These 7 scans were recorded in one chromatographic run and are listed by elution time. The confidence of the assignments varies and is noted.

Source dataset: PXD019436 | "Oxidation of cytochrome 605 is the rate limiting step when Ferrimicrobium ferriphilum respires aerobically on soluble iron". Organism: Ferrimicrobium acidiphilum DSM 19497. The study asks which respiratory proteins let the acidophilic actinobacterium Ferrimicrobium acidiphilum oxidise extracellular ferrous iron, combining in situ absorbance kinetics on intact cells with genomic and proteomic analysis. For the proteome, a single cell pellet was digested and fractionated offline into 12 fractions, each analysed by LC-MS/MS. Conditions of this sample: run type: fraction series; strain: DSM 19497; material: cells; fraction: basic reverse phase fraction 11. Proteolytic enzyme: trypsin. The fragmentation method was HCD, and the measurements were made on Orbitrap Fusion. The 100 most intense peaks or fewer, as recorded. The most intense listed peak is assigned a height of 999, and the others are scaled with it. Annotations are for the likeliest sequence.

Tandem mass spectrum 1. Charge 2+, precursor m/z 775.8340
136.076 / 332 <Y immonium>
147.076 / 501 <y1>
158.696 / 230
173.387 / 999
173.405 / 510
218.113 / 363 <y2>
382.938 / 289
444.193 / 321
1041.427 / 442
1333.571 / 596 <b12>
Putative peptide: DAIDGHTTTEYEAQ
Estimated probability: 60%
Alternatives: none of these - 40%

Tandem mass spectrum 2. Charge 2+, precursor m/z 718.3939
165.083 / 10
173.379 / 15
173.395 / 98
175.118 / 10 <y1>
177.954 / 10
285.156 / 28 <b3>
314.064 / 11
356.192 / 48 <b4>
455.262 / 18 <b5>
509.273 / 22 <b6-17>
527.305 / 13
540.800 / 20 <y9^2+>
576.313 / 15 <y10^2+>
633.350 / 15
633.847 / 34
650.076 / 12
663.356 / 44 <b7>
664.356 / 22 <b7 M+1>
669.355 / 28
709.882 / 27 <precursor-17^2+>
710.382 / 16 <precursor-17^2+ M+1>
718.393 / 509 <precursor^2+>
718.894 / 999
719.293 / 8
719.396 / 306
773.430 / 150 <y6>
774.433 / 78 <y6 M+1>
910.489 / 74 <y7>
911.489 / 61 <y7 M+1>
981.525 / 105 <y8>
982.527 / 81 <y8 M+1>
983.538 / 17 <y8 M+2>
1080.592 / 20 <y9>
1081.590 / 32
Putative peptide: VANAVAHPSIVW(ox)R
Estimated probability: 60%
Alternatives: VANAVAHP(ox)SIVWR - 10%; none of these - 30%
The site of the modification is ambiguous.

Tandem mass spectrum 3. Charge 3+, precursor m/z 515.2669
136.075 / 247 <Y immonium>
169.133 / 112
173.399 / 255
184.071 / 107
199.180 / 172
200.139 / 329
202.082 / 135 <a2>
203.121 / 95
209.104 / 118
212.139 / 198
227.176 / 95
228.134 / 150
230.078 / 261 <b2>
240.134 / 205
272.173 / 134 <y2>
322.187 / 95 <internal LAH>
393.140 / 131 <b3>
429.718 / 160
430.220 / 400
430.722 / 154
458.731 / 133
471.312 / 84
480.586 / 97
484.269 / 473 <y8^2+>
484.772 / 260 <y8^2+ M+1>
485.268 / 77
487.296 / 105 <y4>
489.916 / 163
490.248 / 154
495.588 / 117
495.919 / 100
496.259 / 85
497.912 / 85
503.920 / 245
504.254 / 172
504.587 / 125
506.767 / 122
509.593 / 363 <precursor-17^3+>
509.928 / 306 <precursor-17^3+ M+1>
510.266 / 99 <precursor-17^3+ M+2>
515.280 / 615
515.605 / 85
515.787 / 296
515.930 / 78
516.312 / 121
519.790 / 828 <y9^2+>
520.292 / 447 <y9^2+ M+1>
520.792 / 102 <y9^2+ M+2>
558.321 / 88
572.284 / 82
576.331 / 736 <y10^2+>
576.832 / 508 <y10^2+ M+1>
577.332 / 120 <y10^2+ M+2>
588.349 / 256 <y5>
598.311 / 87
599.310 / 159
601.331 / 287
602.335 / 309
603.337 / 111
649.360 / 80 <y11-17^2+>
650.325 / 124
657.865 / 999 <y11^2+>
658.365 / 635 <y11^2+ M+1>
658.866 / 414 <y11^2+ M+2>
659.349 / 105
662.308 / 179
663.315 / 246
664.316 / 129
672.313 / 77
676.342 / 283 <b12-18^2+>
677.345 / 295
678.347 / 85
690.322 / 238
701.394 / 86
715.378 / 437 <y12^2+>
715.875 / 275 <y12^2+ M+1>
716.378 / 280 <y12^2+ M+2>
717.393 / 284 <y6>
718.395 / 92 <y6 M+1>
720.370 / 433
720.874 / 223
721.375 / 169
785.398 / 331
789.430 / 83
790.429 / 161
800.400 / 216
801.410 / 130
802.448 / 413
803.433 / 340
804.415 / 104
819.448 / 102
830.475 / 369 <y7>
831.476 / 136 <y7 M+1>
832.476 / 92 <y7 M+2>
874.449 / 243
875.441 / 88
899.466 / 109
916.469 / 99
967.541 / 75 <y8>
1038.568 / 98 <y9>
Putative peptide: NDYLAHLETSKPR
Estimated probability: 99%
Monoisotopic mass: 1542.7791 Da; Cleavage: one end was not made by the enzyme

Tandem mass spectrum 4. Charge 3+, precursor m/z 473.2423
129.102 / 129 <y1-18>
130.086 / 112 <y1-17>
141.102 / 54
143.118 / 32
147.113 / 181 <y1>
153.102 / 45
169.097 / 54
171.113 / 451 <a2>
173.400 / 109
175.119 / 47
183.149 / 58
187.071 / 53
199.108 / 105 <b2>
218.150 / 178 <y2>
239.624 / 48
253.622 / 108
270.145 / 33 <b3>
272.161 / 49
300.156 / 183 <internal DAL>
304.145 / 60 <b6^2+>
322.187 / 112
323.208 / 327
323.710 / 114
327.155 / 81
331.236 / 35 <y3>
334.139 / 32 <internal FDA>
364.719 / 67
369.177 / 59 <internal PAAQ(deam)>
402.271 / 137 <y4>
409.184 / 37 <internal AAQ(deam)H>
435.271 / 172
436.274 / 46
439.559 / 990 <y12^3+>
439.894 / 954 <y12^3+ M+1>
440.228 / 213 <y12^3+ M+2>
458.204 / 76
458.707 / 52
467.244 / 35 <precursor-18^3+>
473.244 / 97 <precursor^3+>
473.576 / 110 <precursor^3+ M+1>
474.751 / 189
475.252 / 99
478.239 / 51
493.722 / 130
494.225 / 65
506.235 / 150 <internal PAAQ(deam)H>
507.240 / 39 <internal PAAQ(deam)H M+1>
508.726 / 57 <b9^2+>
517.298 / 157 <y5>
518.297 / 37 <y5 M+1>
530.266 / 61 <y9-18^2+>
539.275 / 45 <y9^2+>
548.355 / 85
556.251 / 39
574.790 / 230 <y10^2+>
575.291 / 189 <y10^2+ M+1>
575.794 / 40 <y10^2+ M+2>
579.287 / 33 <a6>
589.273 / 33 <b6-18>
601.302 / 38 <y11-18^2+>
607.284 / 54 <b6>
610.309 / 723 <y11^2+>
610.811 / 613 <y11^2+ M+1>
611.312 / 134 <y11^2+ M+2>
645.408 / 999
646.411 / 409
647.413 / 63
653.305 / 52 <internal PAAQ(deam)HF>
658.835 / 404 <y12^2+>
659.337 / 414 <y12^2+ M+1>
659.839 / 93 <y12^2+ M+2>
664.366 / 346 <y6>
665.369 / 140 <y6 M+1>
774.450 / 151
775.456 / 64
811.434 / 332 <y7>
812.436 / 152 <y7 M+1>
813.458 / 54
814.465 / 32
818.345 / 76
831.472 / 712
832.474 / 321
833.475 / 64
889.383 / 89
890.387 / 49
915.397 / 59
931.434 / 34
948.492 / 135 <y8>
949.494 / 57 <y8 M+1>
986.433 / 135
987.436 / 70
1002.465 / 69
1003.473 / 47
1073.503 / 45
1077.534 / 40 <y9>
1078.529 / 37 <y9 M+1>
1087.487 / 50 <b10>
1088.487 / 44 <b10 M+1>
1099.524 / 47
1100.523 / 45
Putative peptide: TPAAQ(deam)HFFDALAK
Estimated probability: 99%
Monoisotopic mass: 1416.7038 Da

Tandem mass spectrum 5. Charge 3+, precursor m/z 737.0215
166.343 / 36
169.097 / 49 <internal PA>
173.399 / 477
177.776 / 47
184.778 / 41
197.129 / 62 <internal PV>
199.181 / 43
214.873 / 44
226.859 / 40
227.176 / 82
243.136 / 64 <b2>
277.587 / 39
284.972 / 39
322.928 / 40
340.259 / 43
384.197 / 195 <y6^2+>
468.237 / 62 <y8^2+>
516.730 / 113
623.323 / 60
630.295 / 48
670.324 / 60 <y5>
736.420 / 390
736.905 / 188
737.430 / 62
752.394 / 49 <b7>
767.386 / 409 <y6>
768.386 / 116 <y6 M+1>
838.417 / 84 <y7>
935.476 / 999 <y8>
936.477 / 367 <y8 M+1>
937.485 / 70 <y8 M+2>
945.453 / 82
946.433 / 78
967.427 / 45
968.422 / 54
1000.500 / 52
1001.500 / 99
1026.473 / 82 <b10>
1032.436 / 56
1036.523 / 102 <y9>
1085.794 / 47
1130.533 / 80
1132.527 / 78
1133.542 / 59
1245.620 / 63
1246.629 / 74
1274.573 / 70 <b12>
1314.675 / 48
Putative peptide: LEPVQNAGGC(cam)FTPAPGYFQR
Estimated probability: 90%
Monoisotopic mass: 2208.0422 Da; Cleavage: one end was not made by the enzyme

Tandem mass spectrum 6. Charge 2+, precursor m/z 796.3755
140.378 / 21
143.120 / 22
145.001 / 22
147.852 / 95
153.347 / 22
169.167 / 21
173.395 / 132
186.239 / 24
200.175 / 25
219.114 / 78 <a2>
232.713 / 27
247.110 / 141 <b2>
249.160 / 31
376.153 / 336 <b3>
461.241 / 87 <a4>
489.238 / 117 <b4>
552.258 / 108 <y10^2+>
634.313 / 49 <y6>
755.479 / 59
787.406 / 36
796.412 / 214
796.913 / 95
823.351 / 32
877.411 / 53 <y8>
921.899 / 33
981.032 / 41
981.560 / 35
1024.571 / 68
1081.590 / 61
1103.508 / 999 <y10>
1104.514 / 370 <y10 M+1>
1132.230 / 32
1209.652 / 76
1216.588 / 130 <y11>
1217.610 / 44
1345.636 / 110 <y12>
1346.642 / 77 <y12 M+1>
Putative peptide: M(ox)VQ(deam)IPEGWSLDGSR
Estimated probability: 90%
Monoisotopic mass: 1590.7348 Da

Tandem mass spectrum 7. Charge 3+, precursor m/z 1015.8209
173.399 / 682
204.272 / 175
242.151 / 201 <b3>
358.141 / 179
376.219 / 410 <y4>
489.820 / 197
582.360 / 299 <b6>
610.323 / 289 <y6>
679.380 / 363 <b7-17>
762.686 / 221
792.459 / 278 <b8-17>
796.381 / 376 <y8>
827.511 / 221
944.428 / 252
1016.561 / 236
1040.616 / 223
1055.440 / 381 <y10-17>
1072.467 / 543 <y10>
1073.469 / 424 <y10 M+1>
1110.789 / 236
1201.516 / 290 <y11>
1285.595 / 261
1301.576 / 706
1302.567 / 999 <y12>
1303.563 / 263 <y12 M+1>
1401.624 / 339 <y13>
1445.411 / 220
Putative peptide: GLALNLNLQYANGNTSVTQ(deam)EM(ox)DAYASAAK
Estimated probability: 75%
Alternatives: GLALNLNLQYAN(deam)GNTSVTQEM(ox)DAYASAAK - 10%; none of these - 15%
The site of the modification is ambiguous.